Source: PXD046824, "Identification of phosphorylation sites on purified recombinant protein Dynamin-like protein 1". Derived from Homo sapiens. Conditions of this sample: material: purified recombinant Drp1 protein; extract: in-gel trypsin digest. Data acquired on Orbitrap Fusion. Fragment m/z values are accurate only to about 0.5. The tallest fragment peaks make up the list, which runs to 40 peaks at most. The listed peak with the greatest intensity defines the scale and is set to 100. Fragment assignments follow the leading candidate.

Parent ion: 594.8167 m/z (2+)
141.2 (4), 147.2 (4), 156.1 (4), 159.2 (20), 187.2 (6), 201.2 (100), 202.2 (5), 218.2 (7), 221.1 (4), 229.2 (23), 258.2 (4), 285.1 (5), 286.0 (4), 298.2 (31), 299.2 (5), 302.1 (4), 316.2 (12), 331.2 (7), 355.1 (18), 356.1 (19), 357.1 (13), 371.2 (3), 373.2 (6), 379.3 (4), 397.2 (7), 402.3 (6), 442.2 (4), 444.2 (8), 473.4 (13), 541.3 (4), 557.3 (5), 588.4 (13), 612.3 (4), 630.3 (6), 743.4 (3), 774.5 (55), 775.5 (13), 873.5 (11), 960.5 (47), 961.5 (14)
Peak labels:
  147.2 y_1
  159.2 a_2
  187.2 b_2
  201.2 y_2-NH3
  218.2 y_2
  298.2 b_3-H2O
  316.2 b_3
  373.2 y_7++
  444.2 b_4
  557.3 b_5
  873.5 y_8
Candidate sequences: {"EGEKLAPVM[+15.9949]AK": "60%"}